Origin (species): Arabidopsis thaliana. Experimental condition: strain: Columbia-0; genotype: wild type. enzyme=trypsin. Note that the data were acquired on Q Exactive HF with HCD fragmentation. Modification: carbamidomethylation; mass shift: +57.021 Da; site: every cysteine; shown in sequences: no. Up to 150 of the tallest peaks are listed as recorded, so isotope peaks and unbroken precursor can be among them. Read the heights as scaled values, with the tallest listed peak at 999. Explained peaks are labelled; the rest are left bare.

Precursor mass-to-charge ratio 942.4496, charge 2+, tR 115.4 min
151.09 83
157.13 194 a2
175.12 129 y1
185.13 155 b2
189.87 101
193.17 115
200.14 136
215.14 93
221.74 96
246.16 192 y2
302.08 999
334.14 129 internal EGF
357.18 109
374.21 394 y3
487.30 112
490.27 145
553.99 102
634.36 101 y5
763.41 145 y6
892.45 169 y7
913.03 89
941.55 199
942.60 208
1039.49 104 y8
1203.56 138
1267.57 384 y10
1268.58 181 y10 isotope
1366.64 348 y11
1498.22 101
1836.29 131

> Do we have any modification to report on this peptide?
Yes. Modification(s): oxidation on M9.

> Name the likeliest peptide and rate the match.
AIEGFVNNM[+15.9949]EEFLQAR
Confidence in the match: 99%

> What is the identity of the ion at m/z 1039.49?
m/z 1039.49 represents y8, namely the last 8 residues (MEEFLQAR), charge 1+.

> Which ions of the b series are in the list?
b2.

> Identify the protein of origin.
Cyclin-H1-1 (CYCH1-1, Q8W5S1), residues 180 to 195; it is shared, with other genes numbering 4.